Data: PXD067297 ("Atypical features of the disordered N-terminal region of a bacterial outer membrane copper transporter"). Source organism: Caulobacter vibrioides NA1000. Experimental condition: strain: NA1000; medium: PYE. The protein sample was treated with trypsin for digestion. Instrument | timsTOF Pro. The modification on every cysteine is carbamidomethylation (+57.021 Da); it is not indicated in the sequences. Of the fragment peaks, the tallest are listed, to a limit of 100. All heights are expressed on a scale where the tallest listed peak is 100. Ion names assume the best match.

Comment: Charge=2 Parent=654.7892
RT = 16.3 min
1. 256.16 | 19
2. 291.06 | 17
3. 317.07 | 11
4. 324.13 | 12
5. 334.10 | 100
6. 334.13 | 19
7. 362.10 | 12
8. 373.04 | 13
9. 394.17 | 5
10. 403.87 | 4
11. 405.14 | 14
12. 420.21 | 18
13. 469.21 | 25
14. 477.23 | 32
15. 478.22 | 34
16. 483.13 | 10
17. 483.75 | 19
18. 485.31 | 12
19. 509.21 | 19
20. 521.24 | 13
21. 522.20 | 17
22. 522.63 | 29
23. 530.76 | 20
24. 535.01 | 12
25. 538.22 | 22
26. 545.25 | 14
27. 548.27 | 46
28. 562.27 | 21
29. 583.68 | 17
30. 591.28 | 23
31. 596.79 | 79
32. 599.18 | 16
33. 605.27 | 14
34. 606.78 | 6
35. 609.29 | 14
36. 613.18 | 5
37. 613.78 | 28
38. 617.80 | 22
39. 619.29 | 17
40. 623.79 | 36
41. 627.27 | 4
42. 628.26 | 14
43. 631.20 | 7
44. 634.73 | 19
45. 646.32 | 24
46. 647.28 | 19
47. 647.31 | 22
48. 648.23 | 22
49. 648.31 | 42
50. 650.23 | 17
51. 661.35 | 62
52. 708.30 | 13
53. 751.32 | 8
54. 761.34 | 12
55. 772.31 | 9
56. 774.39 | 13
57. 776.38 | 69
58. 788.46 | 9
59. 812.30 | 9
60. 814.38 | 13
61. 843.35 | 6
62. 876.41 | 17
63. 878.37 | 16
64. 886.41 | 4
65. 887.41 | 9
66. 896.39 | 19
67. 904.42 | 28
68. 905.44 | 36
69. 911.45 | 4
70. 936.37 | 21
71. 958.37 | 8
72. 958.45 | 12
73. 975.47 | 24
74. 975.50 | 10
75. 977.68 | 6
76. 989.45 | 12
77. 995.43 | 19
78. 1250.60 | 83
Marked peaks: 420.21 (y4+), 477.23 (y5+), 548.27 (y6+), 661.35 (y7+), 776.38 (y8+), 904.42 (y9+), 975.47 (y10+), 334.10 (b3+), 405.14 (b4+), 648.23 (b6+), 886.41 (y9-H2O+), 887.41 (y9-NH3+), 958.45 (y10-NH3+), 469.21 (b5-CH4SO+), 631.20 (b6-NH3+)
Best hit: ADM(+15.99)AQDLAGGSEK (prob. 99%)
Modifications: oxidation on M3
Formula: C51H85N15O23S
Mass error: -1.9 ppm
Matched intensity: 30%
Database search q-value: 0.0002
Protein match: NAD(+) diphosphatase (CCNA_00267, A0A0H3C5J2)
Organism: Caulobacter vibrioides
Neutral mass: 1307.564 Da
Residues the ladder does not order: A1-M3, G10-K13